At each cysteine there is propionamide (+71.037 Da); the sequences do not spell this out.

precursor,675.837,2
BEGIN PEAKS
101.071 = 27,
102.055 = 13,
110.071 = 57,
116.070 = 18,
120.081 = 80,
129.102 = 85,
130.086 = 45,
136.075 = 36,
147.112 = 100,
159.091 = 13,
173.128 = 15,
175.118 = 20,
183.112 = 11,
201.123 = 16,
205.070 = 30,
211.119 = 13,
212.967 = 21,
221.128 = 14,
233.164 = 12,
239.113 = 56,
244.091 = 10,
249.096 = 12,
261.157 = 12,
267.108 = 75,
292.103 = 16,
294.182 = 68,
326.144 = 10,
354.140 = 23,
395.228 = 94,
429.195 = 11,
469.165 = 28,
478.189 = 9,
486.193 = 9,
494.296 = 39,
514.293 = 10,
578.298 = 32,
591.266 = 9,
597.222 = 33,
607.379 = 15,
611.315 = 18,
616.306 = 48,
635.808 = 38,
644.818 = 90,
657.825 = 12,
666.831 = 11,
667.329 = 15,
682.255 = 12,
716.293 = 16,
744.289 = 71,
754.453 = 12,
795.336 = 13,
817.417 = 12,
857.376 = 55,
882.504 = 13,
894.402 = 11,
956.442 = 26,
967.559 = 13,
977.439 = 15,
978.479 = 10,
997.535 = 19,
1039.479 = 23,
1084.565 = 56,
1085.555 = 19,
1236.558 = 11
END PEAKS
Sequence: (+27.99)-THSDQFLVTFK
Confidence: probable, 85%
Modified residues: formylation on the N-terminus
Intensity explained: 70%
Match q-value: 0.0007
Source protein: ATP synthase F(1) complex subunit gamma, mitochondrial (ATP5F1C, P05631)
Organism: Bos taurus
Residues whose order the peaks leave open: none
Ion assignments: imm. Q at 101.071; a(1) at 102.055; imm. H at 110.071; imm. F at 120.081; y(1)-H2O at 129.102; y(1)-NH3 at 130.086; y(1) at 147.112; internal VT-CO at 173.128; internal VT-H2O at 183.112; internal VT at 201.123; internal FL-CO at 233.164; a(2) at 239.113; internal DQ at 244.091; b(2)-H2O at 249.096; internal FL at 261.157; b(2) at 267.108; y(2) at 294.182; a(3) at 326.144; b(3) at 354.140; y(3) at 395.228; b(7)^2 at 429.195; b(4) at 469.165; internal SDQF at 478.189; y(4) at 494.296; b(5) at 597.222; y(5) at 607.379; y(10)^2 at 611.315; parent-H2O^2 at 666.831; parent-NH3^2 at 667.329; a(6) at 716.293; b(6) at 744.289; y(6) at 754.453; b(7) at 857.376; y(7) at 882.504; b(8) at 956.442; y(8) at 997.535; b(9)-H2O at 1039.479; y(9) at 1084.565

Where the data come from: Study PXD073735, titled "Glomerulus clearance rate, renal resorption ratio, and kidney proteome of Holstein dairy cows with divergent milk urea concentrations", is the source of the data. The sample derives from Bos taurus. Sample details: strain: German Holstein; material: kidney cortex and medulla; medium: total mixed ration, 15% crude protein. Protein cleavage by trypsin. The instrument in this experiment was Q Exactive HF.